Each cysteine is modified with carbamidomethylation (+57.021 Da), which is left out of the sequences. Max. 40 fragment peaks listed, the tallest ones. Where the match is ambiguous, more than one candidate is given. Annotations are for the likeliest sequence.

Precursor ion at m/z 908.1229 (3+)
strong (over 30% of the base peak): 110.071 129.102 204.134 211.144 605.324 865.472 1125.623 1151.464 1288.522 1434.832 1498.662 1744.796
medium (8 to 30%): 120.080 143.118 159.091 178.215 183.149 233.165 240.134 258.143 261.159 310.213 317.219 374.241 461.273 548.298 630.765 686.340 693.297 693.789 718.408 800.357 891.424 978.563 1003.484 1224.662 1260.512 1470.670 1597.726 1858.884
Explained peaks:
ion	m/z
b10	1288.522
y1-H2O	129.102
imm H	110.071
y7	605.324
b12	1498.662
y9	865.472
y11	1125.623
y2	204.134
b9	1151.464
y14	1434.832
b14	1744.796
PL internal	211.144
PL-CO internal	183.149
a12	1470.670
y4	374.241
b13	1597.726
b2-H2O	240.134
PLV internal	310.213
imm F	120.080
y8	718.408
y6	548.298
y5	461.273
y10	978.563
FL internal	261.159
b11++	693.297
imm W	159.091
b2	258.143
FL-CO internal	233.165
y3	317.219
Top candidate: KENGWYDEEHPLVFLFLGSSGIGK, 99%
Modified residues: none
Elemental formula: C127H184N30O37
Theoretical neutral mass: 2721.3439 Da
Intensity explained: 86%
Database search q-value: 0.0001

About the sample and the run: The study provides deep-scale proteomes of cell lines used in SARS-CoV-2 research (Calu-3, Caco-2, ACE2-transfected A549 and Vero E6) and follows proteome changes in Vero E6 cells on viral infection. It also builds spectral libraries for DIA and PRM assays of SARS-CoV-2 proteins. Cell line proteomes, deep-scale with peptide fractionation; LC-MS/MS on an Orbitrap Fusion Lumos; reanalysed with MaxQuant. Proteolysis: trypsin. The experiment used Orbitrap Fusion Lumos as its mass spectrometer.